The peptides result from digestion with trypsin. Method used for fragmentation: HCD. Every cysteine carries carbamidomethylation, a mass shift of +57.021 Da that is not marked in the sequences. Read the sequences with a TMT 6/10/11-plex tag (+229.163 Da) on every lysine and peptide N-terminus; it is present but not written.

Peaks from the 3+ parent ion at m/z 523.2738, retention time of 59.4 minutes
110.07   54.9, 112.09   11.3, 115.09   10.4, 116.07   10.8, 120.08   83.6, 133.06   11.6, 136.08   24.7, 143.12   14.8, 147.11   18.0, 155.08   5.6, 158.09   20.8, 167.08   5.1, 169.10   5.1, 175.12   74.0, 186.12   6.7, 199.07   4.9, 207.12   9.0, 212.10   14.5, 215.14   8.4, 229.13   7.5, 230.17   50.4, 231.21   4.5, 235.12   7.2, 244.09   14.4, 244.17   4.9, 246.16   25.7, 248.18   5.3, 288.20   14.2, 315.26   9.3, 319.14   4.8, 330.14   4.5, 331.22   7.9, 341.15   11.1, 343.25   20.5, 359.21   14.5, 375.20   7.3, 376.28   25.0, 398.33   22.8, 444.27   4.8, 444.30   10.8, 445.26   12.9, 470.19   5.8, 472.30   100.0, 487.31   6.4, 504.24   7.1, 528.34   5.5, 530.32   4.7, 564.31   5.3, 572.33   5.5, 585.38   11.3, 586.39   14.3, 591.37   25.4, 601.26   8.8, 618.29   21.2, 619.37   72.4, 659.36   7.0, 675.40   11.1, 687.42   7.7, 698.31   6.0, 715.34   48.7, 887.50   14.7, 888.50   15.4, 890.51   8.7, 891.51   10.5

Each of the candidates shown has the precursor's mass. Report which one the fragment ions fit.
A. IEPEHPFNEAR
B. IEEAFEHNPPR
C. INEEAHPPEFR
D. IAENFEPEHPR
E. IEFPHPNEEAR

Option: E; peptide: IEFPHPNEEAR. The b and y ion matches total 5 for A, 3 for B, 2 for C, 2 for D and 9 for E.

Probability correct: 99%
Peaks accounted for: 110.07 = imm. H | 112.09 = imm. R-NH3 | 120.08 = imm. F | 158.09 = y1-NH3 | 175.12 = y1 | 207.12 = int PH-CO | 212.10 = int PN | 229.13 = y2-NH3 | 230.17 = intact tag | 235.12 = int PH | 244.09 = int NE | 246.16 = y2 | 315.26 = a1 | 341.15 = int PNE | 343.25 = b1 | 375.20 = y3 | 444.30 = a2 | 470.19 = int PNEE | 472.30 = b2 | 504.24 = y4 | 591.37 = a3 | 601.26 = y5-NH3 | 618.29 = y5 | 619.37 = b3 | 698.31 = y6-NH3 | 715.34 = y6